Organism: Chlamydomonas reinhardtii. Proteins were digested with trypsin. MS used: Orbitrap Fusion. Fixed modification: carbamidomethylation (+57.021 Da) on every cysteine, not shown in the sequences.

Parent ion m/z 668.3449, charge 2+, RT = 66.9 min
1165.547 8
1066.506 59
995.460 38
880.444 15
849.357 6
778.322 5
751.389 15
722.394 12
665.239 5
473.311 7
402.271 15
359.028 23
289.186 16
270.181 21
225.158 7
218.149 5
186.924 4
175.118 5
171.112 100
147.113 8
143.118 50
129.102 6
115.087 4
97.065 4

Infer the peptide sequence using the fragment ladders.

Precursor neutral mass is 1334.675 Da (m/z 668.3449, charge state 2+).

From the C-terminus, the y series, with water plus one proton (19.018) as its origin:
y1 147.113: +128.095 = K
y2 218.149: +71.036 = A
y3 289.186: +71.037 = A
y4 402.271: +113.085 = L/I
y5 473.311: +71.040 = A
y7 751.389: +278.078 = a mass that would fit D + Y, or M + M(+15.99)
y8 880.444: +129.055 = E
y9 995.460: +115.016 = D
y10 1066.506: +71.046 = A
Mass difference, last y ion to MH+: 269.18 = a mass that would fit L/I + R

b series | from N-terminus | start H+ (1.007):
b2 171.112: +170.105 = a mass that would fit A + V, or G + L/I
b3 270.181: +99.069 = V

Partial sequence: <170.105>VADE<278.078>ALAAK. Any L could be I.

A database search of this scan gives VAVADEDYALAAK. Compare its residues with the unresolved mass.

- VA: calculated 170.106, observed 170.105
- DY: calculated 278.090, observed 278.078
The whole peptide comes to 1334.672 Da, against 1334.675 measured.

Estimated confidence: 99%
Peak identities: 147.113 = y1; 218.149 = y2; 289.186 = y3; 402.271 = y4; 473.311 = y5; 751.389 = y7; 880.444 = y8; 995.460 = y9; 1066.506 = y10; 171.112 = b2; 270.181 = b3; 129.102 = y1-H2O; 143.118 = a2